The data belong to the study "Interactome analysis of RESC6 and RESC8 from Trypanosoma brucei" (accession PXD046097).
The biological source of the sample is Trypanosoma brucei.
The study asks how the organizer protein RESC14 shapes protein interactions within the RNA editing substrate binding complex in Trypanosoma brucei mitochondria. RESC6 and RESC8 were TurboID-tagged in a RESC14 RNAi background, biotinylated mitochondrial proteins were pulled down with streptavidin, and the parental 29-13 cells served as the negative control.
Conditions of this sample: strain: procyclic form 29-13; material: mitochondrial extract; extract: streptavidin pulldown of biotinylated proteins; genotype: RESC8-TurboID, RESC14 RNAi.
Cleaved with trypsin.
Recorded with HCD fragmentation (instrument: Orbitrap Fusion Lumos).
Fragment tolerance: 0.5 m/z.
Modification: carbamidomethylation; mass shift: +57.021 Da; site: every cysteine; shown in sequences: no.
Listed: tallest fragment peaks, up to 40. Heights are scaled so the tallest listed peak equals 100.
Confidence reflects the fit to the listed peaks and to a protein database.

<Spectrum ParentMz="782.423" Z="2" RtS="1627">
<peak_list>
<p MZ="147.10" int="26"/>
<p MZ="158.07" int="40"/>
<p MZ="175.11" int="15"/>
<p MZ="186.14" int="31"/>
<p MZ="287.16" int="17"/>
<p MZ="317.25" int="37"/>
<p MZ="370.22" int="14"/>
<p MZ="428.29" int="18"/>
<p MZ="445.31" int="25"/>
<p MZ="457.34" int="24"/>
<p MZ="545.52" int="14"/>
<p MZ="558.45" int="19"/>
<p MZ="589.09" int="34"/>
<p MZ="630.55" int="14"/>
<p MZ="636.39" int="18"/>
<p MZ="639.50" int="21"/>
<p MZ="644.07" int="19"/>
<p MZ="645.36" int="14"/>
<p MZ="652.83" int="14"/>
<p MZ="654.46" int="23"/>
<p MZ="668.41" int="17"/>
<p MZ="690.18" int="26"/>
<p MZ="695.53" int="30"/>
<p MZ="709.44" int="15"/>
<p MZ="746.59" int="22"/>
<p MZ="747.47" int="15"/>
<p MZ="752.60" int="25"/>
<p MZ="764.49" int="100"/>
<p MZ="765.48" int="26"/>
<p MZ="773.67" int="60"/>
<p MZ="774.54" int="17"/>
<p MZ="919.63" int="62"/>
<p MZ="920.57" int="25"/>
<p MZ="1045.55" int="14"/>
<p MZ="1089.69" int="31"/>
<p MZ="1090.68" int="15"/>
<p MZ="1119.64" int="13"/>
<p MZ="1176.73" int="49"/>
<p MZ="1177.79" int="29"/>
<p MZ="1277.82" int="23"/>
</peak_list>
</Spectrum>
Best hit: ANTTSGIHSHIQGLK (very high)
Mods: none
Matched intensity: 81%
Cleavages seen: 10 of 14
Protein match: Transmembrane protein (Tb08.10J17.30, Q581D5)
Location: 92-106
Stretches of unproven order: A1-N2, G6-I7, H8-S9, G13-L14
Fragment annotation: 147.10 is y1+, 158.07 is a2+, 186.14 is b2+, 287.16 is b3+, 317.25 is y3+, 370.22 is b4-H2O+, 428.29 is y4-NH3+, 445.31 is y4+, 457.34 is b5-H2O+, 545.52 is y10++, 558.45 is y5+, 589.09 is y11++, 630.55 is y12-H2O++, 639.50 is y12++, 645.36 is b7+, 690.18 is y13++, 695.53 is y6+, 709.44 is b14++, 764.49 is b8-H2O+, 765.48 is b8-H2O+ 13C, 773.67 is precursor-H2O++, 919.63 is y8+, 920.57 is y8+ 13C, 1089.69 is y10+, 1090.68 is y10+ 13C, 1119.64 is b11+, 1176.73 is y11+, 1177.79 is y11+ 13C, 1277.82 is y12+